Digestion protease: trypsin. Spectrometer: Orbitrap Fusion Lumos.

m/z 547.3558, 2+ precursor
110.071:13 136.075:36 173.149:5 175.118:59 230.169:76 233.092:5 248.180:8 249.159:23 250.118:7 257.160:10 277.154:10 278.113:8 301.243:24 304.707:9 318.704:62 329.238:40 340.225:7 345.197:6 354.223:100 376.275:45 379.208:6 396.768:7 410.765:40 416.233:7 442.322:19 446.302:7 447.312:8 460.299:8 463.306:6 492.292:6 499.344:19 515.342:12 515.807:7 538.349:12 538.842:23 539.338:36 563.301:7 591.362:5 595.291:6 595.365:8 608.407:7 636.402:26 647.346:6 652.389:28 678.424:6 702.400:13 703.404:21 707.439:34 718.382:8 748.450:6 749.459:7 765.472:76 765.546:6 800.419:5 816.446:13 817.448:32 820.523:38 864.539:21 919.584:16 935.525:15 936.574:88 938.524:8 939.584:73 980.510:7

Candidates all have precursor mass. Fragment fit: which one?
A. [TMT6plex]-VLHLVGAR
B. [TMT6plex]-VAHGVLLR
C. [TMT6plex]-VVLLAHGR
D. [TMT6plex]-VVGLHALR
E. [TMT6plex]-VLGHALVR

E.

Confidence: secure, 99%
Assignments: imm. H 110.07 | y1 175.12 | cleaved tag 230.17 | y2-NH3 257.16 | a1 301.24 | b4^2 318.70 | b1 329.24 | b5^2 354.22 | internal LGHA 379.21 | b6^2 410.77 | b2 442.32 | b7^2 460.30 | b3 499.34 | prec-H2O^2 538.35 | prec-NH3^2 538.84 | y5 595.37 | a4 608.41 | b4 636.40 | y6 652.39 | b5 707.44 | y7-NH3 748.45 | y7 765.47 | b6 820.52 | b7 919.58